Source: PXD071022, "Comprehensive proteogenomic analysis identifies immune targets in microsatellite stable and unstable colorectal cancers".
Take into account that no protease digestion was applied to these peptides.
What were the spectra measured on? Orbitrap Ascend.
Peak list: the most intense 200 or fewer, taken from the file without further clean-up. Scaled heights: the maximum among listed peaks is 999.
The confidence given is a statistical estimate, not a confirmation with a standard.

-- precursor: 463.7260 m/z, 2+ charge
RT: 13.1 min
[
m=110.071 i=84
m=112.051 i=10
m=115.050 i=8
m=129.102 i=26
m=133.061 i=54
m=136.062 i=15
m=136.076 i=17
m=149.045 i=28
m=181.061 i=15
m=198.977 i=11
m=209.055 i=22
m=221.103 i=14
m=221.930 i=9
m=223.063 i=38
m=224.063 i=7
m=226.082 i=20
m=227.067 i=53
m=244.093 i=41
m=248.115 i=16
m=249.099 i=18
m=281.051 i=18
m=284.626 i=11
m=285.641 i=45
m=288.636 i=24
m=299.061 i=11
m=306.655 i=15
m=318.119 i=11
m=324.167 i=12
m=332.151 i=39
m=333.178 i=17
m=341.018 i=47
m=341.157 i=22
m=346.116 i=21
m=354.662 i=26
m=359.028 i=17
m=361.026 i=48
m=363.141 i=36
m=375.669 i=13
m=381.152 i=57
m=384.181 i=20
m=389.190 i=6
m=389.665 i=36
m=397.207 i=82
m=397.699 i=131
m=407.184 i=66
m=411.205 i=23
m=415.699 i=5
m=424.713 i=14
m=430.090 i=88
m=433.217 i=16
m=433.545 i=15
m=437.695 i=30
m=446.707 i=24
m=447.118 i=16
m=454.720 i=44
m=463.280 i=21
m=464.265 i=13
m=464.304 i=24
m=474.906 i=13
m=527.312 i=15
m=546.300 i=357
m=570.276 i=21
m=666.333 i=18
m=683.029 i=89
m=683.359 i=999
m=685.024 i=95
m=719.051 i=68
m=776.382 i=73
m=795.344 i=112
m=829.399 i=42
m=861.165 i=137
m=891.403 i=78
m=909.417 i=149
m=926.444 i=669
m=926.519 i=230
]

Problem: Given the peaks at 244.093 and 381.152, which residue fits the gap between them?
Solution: The spacing of 137.059 matches histidine (H), whose residue mass is 137.059.

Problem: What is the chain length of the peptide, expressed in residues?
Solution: Residues: 8.

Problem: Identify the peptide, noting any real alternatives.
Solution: DQHGRNSL
Confidence: highly likely
Could also be: none found

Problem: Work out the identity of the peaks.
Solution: 333.178 = y3, 546.300 = y5, 683.359 = y6, 244.093 = b2, 381.152 = b3, 354.662 = b6^2, 795.344 = b7, 666.333 = y6-NH3, 397.207 = y7-H2O^2, 397.699 = y7-NH3^2, 226.082 = b2-H2O, 227.067 = b2-NH3, 363.141 = b3-H2O, 288.636 = b5-H2O^2, 389.665 = b7-NH3^2, 454.720 = parent-H2O^2, 926.444 = parent, 110.071 = imm. H

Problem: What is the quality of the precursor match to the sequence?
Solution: Taking 463.7256 as the calculated m/z, the error equals +0.9 ppm.

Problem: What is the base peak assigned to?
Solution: At m/z 683.359: y6, corresponding to the last 6 residues (HGRNSL), charge 1+.